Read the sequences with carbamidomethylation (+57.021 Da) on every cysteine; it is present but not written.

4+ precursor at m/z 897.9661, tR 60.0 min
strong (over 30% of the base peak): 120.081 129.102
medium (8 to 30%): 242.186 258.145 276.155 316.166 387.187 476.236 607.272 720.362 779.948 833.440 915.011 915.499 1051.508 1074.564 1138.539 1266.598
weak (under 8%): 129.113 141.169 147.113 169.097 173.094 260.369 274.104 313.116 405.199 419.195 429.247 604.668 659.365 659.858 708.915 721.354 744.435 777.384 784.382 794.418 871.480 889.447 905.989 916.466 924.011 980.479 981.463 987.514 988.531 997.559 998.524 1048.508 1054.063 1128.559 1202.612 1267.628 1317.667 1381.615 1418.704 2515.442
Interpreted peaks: 120.081 immonium F, 129.102 y1-H2O, 147.113 y1, 169.097 internal-PA, 173.094 internal-TA, 242.186 b2, 258.145 y2-H2O, 274.104 internal-TDG, 276.155 y2, 316.166 internal-PAF, 387.187 y3-H2O, 405.199 y3, 419.195 internal-PYGT, 429.247 internal-PAFI, 476.236 y4, 607.272 y5, 708.915 b13++, 720.362 y6, 744.435 b14++, 779.948 b15++, 833.440 y7, 871.480 b17-H2O++, 915.011 b18-H2O++, 915.499 b18-NH3++, 924.011 b18++, 980.479 y8, 987.514 y9-CH4SO, 988.531 b19-H2O++, 997.559 b19++, 1051.508 y9, 1054.063 b20++, 1138.539 y10, 1202.612 y12-CH4SO, 1266.598 y12, 1381.615 y13
First choice: LKPAFIKPYGTVTAANSSFLTDGASAM[+15.9949]LIMAEEK 0.99
Chemical formula: C161H258N38O50S2
Monoisotopic mass: 3587.8255 Da
Error: +2.7 ppm
Matched intensity: 82%
Bonds covered: 19 of 33
Residues whose order the peaks leave open: L1-K2, P3-T13, N16-S18, G23-A24

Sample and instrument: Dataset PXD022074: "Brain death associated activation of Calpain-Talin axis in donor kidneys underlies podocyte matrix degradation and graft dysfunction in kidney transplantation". Sample species: Homo sapiens. Proteolytic enzyme: trypsin. Instrument | Q Exactive HF.